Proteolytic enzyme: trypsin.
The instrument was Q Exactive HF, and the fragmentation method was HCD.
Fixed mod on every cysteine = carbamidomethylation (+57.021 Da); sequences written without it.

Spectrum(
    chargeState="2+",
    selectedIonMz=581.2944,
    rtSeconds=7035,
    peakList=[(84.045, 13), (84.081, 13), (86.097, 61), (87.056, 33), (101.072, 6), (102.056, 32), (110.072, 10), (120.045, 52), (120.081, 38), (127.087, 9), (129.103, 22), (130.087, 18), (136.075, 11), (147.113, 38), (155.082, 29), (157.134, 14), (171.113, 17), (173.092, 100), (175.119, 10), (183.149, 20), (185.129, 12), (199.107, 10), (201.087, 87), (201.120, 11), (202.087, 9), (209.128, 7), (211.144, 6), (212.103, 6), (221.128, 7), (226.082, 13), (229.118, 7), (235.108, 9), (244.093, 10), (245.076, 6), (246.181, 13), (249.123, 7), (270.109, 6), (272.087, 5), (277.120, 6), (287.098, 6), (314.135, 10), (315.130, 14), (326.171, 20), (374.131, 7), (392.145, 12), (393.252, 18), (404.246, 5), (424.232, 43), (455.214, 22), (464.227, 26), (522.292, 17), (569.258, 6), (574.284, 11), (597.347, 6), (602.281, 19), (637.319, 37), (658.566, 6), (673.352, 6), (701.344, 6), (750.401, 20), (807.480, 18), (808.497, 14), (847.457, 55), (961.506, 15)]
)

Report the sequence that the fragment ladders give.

Precursor m/z = 581.2944, charge = 2+, neutral mass = 1160.574 Da.

y-ion series, C-terminus onward, starting at 19.018 (water plus a proton):
y1 147.113: +128.095 = K
y2 246.181: +99.068 = V
y3 393.252: +147.071 = F
y4 522.292: +129.040 = E
y5 637.319: +115.027 = D
y6 750.401: +113.082 = L/I
y7 847.457: +97.056 = P
y8 961.506: +114.049 = N
Intact peptide (MH+) less the final y ion: 200.08 = a gap that may be A + E (this step gives no order)

In the b series, reading runs from the N-terminus and begins at a proton (1.007):
b2 201.087: +200.080 = a gap that may be A + E (this step gives no order)
b3 315.130: +114.043 = N

That gives <200.080>NPLDEFVK; these steps do not settle the rest. Read L as L or I.

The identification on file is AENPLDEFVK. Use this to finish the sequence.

200.080: AE, 200.080 by calculation
Peptide mass: 1160.571 Da (calculated).

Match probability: 99%
Assignments:
147.113	y1
246.181	y2
393.252	y3
522.292	y4
637.319	y5
750.401	y6
847.457	y7
424.232	y7(2+)
961.506	y8
201.087	b2
315.130	b3
129.103	y1-18
130.087	y1-17
173.092	a2
183.149	internal PL-28
211.144	internal PL
212.103	internal NP
226.082	internal EN-18
229.118	internal LD
244.093	internal EN
245.076	internal DE
249.123	internal EF-28
277.120	internal EF
326.171	internal PLD
392.145	internal DEF
455.214	internal PLDE
602.281	internal PLDEF
84.045	immonium E-18
84.081	immonium K-17
86.097	immonium L/I
87.056	immonium N
102.056	immonium E
120.081	immonium F